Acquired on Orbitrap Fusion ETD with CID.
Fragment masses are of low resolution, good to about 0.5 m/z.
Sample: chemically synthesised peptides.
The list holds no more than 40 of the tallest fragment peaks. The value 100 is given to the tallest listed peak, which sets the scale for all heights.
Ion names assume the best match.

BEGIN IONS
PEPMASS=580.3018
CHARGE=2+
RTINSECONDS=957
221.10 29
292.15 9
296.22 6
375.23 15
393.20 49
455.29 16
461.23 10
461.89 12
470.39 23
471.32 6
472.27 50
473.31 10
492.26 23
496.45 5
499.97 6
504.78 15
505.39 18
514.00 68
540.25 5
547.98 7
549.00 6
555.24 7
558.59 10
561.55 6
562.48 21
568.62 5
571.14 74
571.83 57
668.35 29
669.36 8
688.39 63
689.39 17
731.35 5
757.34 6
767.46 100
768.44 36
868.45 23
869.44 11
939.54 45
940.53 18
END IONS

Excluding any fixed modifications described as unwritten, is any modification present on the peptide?
Modifications to report: none.

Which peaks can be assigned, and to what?
  221.10 y2 +SD
  292.15 y3 +A
  393.20 y4 +T
  492.26 y5 +V
  688.39 y7 +PV
  472.27 b4
  668.35 b6 +PV
  767.46 b7 +V
  868.45 b8 +T
  939.54 b9 +A
  470.39 b9^2
  514.00 b10^2 +S
  455.29 b4-NH3
  375.23 y4-H2O or b7-H2O^2
  571.14 precursor-H2O^2
  473.31 b4 isotope
  669.36 b6 isotope
  689.39 y7 isotope
  768.44 b7 isotope
  869.44 b8 isotope
  940.53 b9 isotope

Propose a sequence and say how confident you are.
KQSQPVVTASD (very high)

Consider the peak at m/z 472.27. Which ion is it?
The ion b4 accounts for m/z 472.27: the first 4 residues (KQSQ), charge 1+.

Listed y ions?
y2, y3, y4, y5 and y7.

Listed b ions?
b4, b6, b7, b8, b9 and b10.

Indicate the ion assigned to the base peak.
m/z 767.46: b7, the first 7 residues (KQSQPVV), charge 1+.